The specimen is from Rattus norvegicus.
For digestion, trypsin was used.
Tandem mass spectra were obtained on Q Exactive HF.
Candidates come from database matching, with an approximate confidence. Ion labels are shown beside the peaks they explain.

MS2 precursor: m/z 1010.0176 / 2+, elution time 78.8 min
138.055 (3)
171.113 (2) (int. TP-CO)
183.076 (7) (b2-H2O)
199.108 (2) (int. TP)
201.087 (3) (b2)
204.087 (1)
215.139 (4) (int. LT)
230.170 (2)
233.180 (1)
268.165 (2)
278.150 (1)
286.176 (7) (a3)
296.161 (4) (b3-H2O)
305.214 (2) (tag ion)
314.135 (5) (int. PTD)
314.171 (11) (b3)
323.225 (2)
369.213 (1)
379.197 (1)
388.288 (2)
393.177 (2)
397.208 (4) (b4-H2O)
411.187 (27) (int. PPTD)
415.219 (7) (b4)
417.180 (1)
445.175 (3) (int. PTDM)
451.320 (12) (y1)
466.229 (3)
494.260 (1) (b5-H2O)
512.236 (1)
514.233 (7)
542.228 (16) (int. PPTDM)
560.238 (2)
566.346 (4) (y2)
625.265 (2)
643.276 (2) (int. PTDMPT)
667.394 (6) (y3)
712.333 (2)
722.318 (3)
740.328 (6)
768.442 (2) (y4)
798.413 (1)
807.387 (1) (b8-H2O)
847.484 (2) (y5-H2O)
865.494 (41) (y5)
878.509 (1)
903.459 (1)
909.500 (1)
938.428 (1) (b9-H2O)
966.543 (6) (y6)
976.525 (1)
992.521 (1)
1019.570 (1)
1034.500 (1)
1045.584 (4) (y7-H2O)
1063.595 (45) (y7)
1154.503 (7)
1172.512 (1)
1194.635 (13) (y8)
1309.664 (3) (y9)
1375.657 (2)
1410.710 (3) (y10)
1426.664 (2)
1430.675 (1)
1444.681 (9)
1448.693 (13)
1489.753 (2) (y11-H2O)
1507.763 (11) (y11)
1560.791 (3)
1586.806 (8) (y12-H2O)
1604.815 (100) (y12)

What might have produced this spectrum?
[+42.0106]-SALTPPTDMPTPTTDK[+304.2071]
Confidence in the match: 0.99
Competing matches: none

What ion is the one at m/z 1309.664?
Peak m/z 1309.664 -> y9: the last 9 residues (DMPTPTTDK), charge 1+.

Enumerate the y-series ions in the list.
y1, y2, y3, y4, y5, y6, y7, y8, y9, y10, y11 and y12.

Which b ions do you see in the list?
b2, b3 and b4.